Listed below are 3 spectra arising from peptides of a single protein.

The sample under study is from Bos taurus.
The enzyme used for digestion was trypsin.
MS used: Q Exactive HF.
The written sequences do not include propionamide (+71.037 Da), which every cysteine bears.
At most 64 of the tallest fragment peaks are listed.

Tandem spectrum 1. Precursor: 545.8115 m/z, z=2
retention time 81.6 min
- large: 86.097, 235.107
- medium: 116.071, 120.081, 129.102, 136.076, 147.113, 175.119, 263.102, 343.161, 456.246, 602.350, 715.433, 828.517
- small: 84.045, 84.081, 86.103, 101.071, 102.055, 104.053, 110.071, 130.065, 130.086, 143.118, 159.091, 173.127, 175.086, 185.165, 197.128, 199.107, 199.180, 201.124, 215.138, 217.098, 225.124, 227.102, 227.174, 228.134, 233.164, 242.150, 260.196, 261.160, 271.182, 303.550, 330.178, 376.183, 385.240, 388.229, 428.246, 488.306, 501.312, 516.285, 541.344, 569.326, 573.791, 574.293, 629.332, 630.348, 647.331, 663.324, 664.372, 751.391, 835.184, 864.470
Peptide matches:
  DFIINDILK, firm
Identified fragments:
* 86.097 = imm(L/I)
* 235.107 = a2
* 263.102 = b2
* 715.433 = y6
* 120.081 = imm(F)
* 828.517 = y7
* 602.350 = y5
* 343.161 = internal IND
* 456.246 = internal IIND
* 129.102 = y1-H2O
* 147.113 = y1
* 228.134 = internal IN
* 260.196 = y2
* 84.081 = imm(K-NH3)
* 199.180 = internal II-CO
* 233.164 = internal FI-CO
* 130.086 = y1-NH3
* 488.306 = y4
* 227.174 = internal II
* 261.160 = internal FI
* 376.183 = b3

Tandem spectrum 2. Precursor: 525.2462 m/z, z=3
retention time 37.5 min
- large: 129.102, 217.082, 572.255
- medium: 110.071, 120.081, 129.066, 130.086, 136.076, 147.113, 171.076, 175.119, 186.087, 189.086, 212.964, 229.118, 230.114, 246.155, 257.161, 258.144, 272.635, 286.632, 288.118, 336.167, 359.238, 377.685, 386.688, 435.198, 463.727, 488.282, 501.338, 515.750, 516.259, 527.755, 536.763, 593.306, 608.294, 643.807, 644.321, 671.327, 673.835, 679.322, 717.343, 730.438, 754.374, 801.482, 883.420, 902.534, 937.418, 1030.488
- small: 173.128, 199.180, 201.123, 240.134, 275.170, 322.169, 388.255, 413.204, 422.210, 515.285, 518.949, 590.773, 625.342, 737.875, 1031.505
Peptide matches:
  TDAAGQFEEHELAR, firm
Identified fragments:
* 217.082 = b2
* 189.086 = a2
* 110.071 = imm(H)
* 608.294 = y10 2+
* 1030.488 = y8
* 679.322 = y12 2+
* 175.119 = y1
* 883.420 = y7
* 120.081 = imm(F)
* 288.118 = b3
* 515.750 = y8 2+
* 643.807 = y11 2+
* 488.282 = y4
* 754.374 = y6
* 246.155 = y2
* 359.238 = y3
* 625.342 = y5
Likely co-fragmented peptide: YRDHVTATQLIQK [z=3] - y1 147.113, y2 275.170, y3 388.255, b3 435.198, y4 501.338, b4 572.255, b5 671.327, y7 801.482, y8 902.534

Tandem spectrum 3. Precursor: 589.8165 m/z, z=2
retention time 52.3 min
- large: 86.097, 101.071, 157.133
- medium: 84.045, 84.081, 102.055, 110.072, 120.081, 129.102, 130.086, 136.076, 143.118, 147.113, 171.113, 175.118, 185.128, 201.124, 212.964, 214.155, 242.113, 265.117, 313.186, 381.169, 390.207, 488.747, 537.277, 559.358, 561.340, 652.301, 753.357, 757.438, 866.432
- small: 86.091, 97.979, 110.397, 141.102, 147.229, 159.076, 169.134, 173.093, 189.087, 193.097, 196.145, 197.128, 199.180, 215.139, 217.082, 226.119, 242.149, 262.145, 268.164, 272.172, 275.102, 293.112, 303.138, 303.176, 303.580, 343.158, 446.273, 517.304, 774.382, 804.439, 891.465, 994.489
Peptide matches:
  ALQITDFSQR, good
Identified fragments:
* 86.097 = imm(L/I)
* 101.071 = imm(Q)
* 157.133 = a2
* 753.357 = y6
* 120.081 = imm(F)
* 313.186 = b3
* 866.432 = y7
* 175.118 = y1
* 84.045 = imm(Q-NH3)
* 488.747 = y8-H2O 2+
* 537.277 = y4
* 185.128 = b2
* 652.301 = y5
* 214.155 = internal LQ-CO
* 390.207 = y3
* 215.139 = internal IT
* 197.128 = internal IT-H2O
* 994.489 = y8
* 303.176 = y2
* 189.087 = internal TD-CO
* 242.149 = internal LQ
* 217.082 = internal TD

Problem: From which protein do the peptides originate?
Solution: Vacuolar protein sorting 13 homolog D (VPS13D, A0ABI0NRI1).